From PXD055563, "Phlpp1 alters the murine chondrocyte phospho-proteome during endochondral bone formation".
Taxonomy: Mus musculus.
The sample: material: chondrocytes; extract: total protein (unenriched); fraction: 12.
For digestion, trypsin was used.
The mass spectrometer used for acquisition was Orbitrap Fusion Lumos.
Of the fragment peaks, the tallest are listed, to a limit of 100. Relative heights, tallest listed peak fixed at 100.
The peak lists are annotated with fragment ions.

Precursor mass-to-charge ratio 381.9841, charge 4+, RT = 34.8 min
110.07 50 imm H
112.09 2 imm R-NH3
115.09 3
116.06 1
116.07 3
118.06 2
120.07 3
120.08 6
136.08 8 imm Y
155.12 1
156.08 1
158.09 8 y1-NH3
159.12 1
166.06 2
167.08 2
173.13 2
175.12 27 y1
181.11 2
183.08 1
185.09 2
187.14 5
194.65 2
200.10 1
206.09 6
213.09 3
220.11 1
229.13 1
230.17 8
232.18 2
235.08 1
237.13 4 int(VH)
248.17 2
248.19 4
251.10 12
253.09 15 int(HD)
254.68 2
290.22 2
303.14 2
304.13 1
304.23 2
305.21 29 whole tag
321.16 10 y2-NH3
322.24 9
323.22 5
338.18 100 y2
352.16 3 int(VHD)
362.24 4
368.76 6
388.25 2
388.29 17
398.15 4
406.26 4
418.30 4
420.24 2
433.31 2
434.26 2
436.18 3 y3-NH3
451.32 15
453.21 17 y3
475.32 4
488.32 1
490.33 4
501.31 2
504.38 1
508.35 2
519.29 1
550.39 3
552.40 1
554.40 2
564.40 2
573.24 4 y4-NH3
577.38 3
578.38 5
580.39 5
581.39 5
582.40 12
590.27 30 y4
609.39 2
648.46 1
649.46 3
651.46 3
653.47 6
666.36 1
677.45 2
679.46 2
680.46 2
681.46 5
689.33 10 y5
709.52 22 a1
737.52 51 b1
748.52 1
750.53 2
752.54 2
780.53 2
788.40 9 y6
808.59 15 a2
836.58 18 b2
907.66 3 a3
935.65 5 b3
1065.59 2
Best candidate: [+304.2071]-K[+304.2071]VVHDYR (99%)
Chemical formula: C57[13C]14H115N15[15N]4O17 | Explained intensity: 63% | Cleavages seen: 6 of 6 | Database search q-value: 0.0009 | Protein: Sideroflexin-1 (Sfxn1, Q99JR1) | Species: Mus musculus | Order taken from the database: none